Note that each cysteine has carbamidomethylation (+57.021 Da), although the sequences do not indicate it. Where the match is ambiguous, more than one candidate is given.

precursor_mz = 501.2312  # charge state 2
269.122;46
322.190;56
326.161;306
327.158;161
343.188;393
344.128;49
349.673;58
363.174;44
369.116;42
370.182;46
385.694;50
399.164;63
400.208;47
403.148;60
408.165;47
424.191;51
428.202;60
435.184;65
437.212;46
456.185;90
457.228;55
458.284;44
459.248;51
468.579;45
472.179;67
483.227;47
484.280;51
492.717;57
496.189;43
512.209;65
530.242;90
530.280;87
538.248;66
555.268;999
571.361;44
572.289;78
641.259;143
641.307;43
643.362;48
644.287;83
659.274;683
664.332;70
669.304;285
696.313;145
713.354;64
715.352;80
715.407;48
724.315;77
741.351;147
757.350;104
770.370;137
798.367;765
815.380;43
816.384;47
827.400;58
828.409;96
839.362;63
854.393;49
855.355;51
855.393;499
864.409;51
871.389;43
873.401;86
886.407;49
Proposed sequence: WRPDWGGQ
Certainty: 0.99
PTMs: none
Chemical formula: C46H60N14O12
Monoisotopic mass: 1000.4515 Da
Error: -3.7 ppm
Bonds covered: 6 of 7
Peptide ends: one end was not made by the enzyme
Explained peaks:
| m/z | ion |
|---|---|
| 555.268 | b4 |
| 798.367 | b6 |
| 659.274 | y6 |
| 855.393 | b7 |
| 343.188 | b2 |
| 326.161 | b2-NH3 |
| 741.351 | b5 |
| 641.259 | y6-H2O |
| 770.370 | a6 |
| 456.185 | internal-PDWG |
| 724.315 | b5-NH3 |
| 538.248 | b4-NH3 |
| 713.354 | a5 |
| 399.164 | internal-PDW |
| 428.202 | b7^2 |
| 827.400 | a7 |
| 492.717 | precursor-NH3^2 |
| 815.380 | y7 |

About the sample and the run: The material is from Caulobacter vibrioides NA1000. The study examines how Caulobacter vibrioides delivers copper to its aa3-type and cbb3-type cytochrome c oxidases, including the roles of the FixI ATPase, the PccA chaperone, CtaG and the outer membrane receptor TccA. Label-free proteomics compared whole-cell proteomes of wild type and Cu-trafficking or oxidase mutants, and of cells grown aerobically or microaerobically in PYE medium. Conditions of this sample: strain: NA1000; material: whole cells. Proteins were subjected to digestion with trypsin. The data come from timsTOF Pro.